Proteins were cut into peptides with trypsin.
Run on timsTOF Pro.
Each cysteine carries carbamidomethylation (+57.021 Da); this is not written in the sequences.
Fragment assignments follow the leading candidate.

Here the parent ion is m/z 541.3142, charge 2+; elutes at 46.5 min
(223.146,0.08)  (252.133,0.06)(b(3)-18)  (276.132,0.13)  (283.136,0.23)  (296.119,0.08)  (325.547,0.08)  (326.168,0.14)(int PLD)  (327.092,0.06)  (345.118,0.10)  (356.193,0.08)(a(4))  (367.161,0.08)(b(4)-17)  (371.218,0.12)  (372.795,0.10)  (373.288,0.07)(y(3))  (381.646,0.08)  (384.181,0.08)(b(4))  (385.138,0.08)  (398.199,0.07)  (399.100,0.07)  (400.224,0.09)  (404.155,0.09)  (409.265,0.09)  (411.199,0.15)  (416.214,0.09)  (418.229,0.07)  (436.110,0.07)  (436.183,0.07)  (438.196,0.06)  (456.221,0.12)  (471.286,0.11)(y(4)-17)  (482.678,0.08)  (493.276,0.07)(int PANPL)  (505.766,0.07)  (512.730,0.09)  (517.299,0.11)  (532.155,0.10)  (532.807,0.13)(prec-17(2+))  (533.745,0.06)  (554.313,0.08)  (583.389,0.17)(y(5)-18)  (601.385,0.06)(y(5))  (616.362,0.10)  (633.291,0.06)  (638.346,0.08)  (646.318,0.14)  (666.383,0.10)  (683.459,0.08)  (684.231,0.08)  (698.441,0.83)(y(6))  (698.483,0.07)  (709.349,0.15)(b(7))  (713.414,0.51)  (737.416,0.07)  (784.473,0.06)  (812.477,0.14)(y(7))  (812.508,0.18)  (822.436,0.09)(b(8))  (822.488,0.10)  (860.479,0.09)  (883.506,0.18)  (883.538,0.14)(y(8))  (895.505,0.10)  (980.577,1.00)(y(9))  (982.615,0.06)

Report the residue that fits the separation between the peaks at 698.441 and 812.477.
Spacing 114.036 -> asparagine (N), residue mass 114.043.

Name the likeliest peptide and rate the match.
TPANPLDLLK 99%

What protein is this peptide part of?
HTH cro/C1-type domain-containing protein (CCNA_02859, A0A0H3CAW1), residues 79 to 88.

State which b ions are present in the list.
b4, b7 and b8.